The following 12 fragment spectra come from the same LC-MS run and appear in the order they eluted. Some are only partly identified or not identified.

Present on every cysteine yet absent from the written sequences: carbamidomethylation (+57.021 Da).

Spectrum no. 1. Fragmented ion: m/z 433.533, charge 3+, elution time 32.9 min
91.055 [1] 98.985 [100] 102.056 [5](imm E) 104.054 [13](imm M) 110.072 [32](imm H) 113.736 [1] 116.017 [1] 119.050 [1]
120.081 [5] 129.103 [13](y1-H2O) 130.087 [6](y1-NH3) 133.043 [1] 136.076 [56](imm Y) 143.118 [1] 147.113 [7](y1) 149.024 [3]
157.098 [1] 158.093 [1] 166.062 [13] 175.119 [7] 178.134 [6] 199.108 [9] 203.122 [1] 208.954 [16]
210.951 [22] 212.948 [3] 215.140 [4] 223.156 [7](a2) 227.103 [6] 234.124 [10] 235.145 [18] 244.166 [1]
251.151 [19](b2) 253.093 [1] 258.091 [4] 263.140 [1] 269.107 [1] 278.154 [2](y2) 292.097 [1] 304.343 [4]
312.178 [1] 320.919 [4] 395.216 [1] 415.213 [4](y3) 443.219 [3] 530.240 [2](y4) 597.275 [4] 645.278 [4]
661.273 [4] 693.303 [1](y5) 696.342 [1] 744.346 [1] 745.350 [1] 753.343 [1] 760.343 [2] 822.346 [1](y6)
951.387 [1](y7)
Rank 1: LHPEEYDHMK
Chance of being right: 0.99
Molecular formula: C57H83N15O18S
Theoretical neutral mass: 1297.5761 Da
Intensity explained: 38%
Bond coverage: 8 of 9
Observed mass: 1297.577 Da

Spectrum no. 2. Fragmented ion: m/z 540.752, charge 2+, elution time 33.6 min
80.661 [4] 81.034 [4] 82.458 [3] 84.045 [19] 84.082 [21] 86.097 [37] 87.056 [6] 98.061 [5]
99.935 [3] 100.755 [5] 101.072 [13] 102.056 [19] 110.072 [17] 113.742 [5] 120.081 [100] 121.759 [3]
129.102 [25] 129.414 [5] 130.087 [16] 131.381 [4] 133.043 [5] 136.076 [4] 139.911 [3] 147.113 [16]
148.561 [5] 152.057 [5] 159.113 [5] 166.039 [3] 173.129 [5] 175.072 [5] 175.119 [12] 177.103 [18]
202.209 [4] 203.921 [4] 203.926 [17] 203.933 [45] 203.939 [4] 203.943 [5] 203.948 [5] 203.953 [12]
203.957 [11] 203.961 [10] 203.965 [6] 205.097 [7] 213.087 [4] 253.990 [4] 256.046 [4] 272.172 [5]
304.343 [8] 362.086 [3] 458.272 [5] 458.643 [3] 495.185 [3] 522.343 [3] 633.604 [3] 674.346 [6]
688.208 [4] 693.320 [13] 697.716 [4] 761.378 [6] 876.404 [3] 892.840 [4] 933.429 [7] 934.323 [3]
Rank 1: no peptide assigned
Observed mass: 1079.489 Da

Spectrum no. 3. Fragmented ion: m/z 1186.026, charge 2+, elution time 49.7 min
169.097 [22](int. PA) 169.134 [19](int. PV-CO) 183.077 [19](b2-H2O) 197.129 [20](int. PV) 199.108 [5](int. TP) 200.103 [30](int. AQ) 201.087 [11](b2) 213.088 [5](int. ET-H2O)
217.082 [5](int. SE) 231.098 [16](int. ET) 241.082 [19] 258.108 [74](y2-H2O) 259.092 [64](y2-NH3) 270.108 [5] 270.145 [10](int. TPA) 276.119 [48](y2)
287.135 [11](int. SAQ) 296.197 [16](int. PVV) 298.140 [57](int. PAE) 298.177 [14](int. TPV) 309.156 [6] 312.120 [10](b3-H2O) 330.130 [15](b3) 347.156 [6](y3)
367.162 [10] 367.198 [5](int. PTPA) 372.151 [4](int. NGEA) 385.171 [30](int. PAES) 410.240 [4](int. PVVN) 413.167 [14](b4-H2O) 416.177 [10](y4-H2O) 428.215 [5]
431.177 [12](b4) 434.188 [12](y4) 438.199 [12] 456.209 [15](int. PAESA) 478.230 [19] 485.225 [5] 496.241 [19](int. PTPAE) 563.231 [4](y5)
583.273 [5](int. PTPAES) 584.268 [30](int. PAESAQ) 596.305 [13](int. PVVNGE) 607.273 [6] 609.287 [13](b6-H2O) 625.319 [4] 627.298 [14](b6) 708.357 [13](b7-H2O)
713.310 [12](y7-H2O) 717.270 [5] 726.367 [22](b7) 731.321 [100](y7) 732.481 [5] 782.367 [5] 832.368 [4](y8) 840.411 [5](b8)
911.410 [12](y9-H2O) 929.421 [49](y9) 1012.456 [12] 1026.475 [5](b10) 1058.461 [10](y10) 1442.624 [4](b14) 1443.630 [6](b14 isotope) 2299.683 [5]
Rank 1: EAETPVVNGEASEEPTPAESAQE
Chance of being right: 0.75
Observed mass: 2370.037 Da

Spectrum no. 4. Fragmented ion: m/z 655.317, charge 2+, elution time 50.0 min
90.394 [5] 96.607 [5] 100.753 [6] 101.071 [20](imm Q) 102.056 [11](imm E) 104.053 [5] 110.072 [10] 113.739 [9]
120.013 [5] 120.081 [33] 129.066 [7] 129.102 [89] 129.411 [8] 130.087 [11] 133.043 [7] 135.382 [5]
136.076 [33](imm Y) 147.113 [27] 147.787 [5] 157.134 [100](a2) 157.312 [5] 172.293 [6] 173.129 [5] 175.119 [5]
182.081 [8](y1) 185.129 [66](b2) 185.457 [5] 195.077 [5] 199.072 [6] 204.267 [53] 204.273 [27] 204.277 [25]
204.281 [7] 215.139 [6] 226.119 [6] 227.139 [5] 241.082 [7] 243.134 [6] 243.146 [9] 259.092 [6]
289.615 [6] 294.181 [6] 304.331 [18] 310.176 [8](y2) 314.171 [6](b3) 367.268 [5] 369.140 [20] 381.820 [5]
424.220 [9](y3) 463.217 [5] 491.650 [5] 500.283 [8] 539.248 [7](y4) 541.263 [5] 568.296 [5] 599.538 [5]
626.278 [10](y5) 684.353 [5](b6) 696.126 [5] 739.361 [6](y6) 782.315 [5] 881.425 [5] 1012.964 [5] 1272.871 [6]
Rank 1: ALEEQLSDNKY
Chance of being right: 0.99
Molecular formula: C56H88N14O22
Theoretical neutral mass: 1308.6198 Da
Intensity explained: 34%
Bond coverage: 8 of 10
Observed mass: 1308.619 Da

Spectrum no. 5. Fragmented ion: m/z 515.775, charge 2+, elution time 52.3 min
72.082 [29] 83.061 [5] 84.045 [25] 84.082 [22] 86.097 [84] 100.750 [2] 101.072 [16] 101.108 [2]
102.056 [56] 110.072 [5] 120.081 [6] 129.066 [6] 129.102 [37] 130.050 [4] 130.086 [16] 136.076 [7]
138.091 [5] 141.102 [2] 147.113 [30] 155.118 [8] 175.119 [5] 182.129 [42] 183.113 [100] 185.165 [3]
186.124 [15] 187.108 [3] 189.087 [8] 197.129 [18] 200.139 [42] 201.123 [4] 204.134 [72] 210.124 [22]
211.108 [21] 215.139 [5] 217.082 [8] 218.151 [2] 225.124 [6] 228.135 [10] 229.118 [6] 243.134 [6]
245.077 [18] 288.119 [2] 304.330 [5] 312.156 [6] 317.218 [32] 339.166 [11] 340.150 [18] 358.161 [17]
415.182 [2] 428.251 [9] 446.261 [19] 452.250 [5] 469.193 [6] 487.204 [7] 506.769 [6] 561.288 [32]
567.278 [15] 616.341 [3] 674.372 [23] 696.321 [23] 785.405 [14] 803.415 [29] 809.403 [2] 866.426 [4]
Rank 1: none found
Observed mass: 1029.535 Da

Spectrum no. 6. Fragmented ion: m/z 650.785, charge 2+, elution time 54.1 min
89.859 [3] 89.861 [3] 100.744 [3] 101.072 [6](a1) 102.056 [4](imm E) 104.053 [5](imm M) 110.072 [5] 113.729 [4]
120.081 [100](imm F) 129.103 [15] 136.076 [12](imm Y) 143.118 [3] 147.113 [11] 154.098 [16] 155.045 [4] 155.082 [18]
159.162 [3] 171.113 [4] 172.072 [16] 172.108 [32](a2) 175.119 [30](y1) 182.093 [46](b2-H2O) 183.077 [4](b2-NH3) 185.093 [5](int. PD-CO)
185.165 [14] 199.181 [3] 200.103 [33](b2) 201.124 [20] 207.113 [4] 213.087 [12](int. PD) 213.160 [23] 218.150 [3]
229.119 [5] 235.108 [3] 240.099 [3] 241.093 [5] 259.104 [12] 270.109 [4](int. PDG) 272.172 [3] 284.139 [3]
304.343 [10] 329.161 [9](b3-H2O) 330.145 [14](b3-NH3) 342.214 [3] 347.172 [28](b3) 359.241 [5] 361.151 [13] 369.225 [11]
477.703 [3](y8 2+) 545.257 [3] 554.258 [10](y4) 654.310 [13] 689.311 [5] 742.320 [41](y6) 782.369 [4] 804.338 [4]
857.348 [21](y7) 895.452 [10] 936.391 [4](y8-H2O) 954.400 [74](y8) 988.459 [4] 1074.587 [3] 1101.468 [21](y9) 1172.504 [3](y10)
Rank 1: QAFPDGMSYER
Chance of being right: 0.65
Close rivals: QAFPDGM[Oxidation]SFER (0.35)
The evidence is split between these peptides.
Observed mass: 1299.555 Da

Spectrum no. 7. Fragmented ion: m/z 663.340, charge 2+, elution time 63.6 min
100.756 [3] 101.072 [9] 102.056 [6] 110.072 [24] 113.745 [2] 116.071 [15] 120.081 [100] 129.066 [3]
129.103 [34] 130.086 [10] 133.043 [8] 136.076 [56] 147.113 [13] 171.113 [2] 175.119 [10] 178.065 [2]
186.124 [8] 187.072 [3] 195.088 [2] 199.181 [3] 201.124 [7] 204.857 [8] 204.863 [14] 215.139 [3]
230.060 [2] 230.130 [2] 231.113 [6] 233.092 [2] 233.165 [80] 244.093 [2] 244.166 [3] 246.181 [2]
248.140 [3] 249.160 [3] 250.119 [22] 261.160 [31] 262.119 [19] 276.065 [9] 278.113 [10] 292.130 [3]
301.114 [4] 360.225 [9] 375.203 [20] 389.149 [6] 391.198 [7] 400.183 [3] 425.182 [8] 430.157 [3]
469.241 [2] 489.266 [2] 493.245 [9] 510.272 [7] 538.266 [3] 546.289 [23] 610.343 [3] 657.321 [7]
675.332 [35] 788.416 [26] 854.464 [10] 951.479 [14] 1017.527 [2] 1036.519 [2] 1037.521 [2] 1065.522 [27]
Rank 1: none found
Observed mass: 1324.665 Da

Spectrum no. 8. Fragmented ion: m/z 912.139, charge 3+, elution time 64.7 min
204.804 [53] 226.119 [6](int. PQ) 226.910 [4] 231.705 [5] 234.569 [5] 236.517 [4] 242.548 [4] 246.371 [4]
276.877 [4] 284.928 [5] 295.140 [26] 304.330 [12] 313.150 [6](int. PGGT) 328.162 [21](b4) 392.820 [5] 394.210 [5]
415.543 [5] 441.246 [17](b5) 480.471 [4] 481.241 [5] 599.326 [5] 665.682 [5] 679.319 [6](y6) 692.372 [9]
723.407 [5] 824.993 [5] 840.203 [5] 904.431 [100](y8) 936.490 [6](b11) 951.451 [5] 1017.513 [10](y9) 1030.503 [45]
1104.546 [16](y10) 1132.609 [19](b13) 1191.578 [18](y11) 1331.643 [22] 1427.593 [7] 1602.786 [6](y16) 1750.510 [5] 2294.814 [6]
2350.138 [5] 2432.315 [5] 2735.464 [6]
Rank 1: AAGQIPVNAGGPVPGGTVSSLPQGSQMTR
Chance of being right: 0.90
Molecular formula: C115H192N36O39S
Theoretical neutral mass: 2733.3868 Da
Intensity explained: 44%
Bond coverage: 9 of 28
Observed mass: 2733.395 Da

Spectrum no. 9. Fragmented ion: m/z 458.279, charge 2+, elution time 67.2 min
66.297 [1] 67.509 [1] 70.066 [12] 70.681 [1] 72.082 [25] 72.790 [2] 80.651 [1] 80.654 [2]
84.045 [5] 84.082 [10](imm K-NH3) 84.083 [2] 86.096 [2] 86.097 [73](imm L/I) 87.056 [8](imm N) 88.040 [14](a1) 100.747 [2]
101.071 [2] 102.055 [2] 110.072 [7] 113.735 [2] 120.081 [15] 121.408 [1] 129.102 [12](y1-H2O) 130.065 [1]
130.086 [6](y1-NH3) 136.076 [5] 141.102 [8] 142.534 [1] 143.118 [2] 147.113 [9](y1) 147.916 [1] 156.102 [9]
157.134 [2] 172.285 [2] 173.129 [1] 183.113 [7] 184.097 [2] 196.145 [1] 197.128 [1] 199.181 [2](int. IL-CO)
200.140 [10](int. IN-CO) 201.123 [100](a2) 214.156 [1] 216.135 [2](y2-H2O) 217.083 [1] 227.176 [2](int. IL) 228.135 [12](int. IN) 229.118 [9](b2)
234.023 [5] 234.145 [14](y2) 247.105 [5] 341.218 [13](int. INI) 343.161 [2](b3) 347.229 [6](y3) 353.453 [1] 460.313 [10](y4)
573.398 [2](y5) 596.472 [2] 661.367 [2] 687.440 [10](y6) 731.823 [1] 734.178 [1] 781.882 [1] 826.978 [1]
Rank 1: DINILLSK
Chance of being right: 0.99
Molecular formula: C41H74N10O13
Theoretical neutral mass: 914.5437 Da
Intensity explained: 68%
Bond coverage: 6 of 7
Observed mass: 914.543 Da

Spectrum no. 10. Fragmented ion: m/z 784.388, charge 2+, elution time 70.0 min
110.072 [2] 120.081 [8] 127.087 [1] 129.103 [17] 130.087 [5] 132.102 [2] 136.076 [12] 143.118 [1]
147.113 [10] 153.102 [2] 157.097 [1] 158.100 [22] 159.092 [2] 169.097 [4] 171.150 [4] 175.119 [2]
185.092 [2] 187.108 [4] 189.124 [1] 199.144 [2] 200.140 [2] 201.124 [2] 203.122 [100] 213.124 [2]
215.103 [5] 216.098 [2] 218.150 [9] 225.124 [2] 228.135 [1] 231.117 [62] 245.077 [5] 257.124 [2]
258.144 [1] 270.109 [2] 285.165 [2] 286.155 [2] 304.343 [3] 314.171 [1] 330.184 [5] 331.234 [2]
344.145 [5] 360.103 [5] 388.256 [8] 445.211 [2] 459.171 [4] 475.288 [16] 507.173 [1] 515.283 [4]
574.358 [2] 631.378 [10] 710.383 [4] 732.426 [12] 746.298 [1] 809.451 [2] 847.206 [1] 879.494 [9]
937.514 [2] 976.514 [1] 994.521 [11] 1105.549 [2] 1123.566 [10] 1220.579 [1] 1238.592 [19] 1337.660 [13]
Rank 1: no reliable match
Observed mass: 1566.761 Da

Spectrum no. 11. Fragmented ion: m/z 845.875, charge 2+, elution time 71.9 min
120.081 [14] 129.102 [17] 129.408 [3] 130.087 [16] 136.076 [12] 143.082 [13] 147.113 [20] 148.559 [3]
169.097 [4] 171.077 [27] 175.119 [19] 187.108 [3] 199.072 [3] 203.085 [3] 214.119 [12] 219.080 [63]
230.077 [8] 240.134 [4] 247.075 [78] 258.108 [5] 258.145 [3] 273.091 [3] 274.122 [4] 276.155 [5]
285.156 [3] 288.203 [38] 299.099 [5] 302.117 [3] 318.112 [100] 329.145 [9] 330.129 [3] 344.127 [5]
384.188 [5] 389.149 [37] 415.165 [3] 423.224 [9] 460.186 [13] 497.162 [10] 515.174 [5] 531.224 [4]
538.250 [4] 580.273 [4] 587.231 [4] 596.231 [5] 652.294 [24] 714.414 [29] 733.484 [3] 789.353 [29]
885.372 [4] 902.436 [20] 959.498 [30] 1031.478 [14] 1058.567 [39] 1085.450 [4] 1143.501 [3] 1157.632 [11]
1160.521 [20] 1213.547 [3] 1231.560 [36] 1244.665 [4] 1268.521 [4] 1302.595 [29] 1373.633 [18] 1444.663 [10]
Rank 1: unknown
Observed mass: 1689.735 Da

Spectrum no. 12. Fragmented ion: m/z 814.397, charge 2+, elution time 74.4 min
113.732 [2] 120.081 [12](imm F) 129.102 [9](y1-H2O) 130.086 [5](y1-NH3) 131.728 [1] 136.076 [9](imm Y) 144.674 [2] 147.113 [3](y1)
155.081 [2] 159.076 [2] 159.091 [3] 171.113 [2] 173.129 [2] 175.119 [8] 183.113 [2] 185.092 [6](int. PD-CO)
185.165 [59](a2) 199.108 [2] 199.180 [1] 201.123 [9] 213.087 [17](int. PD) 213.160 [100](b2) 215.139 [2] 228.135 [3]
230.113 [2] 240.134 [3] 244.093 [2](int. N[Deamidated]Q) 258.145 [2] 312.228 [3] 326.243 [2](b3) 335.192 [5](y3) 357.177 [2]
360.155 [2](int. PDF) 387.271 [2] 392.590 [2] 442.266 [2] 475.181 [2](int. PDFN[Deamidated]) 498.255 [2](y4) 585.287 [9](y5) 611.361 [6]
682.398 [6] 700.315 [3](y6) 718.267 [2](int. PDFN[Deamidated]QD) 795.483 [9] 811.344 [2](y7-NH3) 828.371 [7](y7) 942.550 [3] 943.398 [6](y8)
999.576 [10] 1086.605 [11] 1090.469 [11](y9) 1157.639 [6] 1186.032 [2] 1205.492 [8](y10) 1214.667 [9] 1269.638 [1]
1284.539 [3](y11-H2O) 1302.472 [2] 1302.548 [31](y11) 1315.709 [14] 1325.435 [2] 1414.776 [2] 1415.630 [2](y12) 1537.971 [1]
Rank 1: LVIPDFN[Deamidated]QDSYSTK
Chance of being right: 0.98
Molecular formula: C73H110N16O26
Theoretical neutral mass: 1626.7777 Da
Intensity explained: 69%
Bond coverage: 11 of 13
Observed mass: 1626.779 Da

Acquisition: Proteins were proteolysed with trypsin. The peptides were measured on Q Exactive.